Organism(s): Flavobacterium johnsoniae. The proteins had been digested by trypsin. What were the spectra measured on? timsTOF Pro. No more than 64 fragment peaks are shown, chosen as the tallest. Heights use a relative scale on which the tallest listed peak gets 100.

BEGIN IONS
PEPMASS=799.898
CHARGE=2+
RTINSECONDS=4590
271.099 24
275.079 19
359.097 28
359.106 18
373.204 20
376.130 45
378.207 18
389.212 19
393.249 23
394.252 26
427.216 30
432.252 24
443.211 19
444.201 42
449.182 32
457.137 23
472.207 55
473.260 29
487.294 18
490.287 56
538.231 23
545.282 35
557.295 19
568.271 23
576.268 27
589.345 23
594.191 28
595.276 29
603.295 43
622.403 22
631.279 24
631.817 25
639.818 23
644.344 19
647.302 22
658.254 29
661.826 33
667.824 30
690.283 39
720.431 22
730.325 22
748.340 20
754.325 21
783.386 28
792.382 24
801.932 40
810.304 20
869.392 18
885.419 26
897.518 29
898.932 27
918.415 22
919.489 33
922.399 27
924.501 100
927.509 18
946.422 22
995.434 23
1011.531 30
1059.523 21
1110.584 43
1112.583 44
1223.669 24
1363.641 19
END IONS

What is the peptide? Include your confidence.
C[Carbamidomethyl]NTLWTSFVLETK
How sure: secure, 99%
Close rivals: none in contention

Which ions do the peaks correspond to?
  275.079 b(2)
  359.106 b(3)-17
  376.130 b(3)
  473.260 y(4)-17
  490.287 y(4)
  924.501 y(8)
  1110.584 y(9)
  1223.669 y(10)